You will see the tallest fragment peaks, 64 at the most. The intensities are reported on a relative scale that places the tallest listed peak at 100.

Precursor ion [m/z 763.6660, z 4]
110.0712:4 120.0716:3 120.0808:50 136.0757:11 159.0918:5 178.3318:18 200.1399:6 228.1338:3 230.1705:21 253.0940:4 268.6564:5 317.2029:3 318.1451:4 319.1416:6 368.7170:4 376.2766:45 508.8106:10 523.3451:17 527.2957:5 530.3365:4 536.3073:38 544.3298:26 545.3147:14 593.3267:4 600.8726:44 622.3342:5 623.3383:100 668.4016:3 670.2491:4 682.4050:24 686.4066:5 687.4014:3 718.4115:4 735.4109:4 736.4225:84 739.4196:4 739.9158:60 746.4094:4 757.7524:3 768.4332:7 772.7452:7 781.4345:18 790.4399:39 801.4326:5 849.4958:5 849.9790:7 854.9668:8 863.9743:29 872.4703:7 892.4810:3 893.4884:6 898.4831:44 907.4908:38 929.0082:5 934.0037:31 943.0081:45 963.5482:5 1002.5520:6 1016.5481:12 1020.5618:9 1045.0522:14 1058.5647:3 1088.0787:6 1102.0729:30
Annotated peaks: y1 +K(+229.16) = 376.2766, y2 +C(+57.02) = 536.3073, y2²⁺ = 268.6564, y3 +S = 623.3383, y4 +L = 736.4225, y4²⁺ = 368.7170, y6 +NI = 963.5482, y7 +G = 1020.5618, b1 +(+229.16)-S = 317.2029, b3 +ID = 545.3147, b5²⁺ +NK(+229.16) = 508.8106, b6²⁺ +A = 544.3298, b7²⁺ +L = 600.8726, b8²⁺ +Y = 682.4050, b9²⁺ +D = 739.9158, b10²⁺ +T = 790.4399, b11²⁺ +F = 863.9743, b12²⁺ +S = 907.4908, b13²⁺ +A = 943.0081, b14²⁺ +F = 1016.5481, b15²⁺ +G = 1045.0522, b16²⁺ +N = 1102.0729, y4-H2O = 718.4115, y7-H2O = 1002.5520, b10-H2O²⁺ = 781.4345, b11-H2O²⁺ = 854.9668, b12-H2O²⁺ = 898.4831, b13-H2O²⁺ = 934.0037, internal NI-CO = 200.1399, internal NI = 228.1338, internal FGN = 319.1416, F immonium = 120.0808, Y immonium = 136.0757, cleaved tag = 230.1705
Putative peptide: (+229.16)-SIDNK(+229.16)ALYDTFSAFGNILSC(+57.02)K(+229.16) [secure]
Mods: a TMT 6/10/11-plex tag on the N-terminus, a TMT 6/10/11-plex tag on K5, carbamidomethylation on C20 and a TMT 6/10/11-plex tag on K21
Monoisotopic mass: 3050.6355 Da
Matched intensity: 84%
Cleavages seen: 18 of 20

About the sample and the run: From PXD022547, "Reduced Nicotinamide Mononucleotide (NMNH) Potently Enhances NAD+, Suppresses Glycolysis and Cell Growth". The sample material stems from Homo sapiens. Experimental condition: material: cultured cells. The digesting enzyme was trypsin. The instrument was Orbitrap Fusion Lumos, and the fragmentation method was HCD.